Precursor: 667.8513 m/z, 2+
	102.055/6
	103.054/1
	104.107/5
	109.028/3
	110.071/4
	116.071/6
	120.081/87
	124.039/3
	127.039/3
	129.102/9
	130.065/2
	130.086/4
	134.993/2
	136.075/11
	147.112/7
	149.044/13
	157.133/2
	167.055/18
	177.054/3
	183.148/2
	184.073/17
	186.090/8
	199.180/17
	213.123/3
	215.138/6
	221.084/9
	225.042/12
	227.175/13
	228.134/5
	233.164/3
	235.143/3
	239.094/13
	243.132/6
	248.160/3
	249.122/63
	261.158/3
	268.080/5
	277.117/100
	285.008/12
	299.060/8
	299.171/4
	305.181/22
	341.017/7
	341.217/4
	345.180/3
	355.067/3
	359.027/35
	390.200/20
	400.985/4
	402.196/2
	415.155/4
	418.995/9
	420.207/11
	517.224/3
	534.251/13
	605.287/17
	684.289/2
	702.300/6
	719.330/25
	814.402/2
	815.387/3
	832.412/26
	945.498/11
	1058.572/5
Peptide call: FELLLNANDGTK (prob. 99%)
Chemical formula: C59H95N15O20; Monoisotopic mass: 1333.6878 Da; Mass error: +0.2 ppm; Intensity explained: 68%; Bond coverage: 10 of 11; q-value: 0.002; Precursor neutral mass: 1333.688 Da; Termini: one end was not made by the enzyme; Order taken from the database: F1-E2
Matched peaks:
277.117 b2
120.081 immonium F
249.122 a2
832.412 y8
719.330 y7
305.181 y3
390.200 b3
199.180 internal LL-CO
605.287 y6
227.175 internal LL
534.251 y5
945.498 y9
420.207 y4
129.102 y1-H2O
147.112 y1
702.300 y7-NH3
215.138 internal EL-CO
243.132 internal EL
102.055 immonium E
228.134 internal LN
1058.572 y10
341.217 internal LLN
130.086 y1-NH3
299.171 internal LNA
415.155 internal NAND
517.224 y5-NH3
248.160 y2
815.387 y8-NH3
402.196 y4-H2O
814.402 y8-H2O

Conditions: Origin (species): Aspergillus niger. Conditions of this sample: extract: tryptic peptides. Proteins were subjected to digestion with trypsin. The instrument was Q Exactive.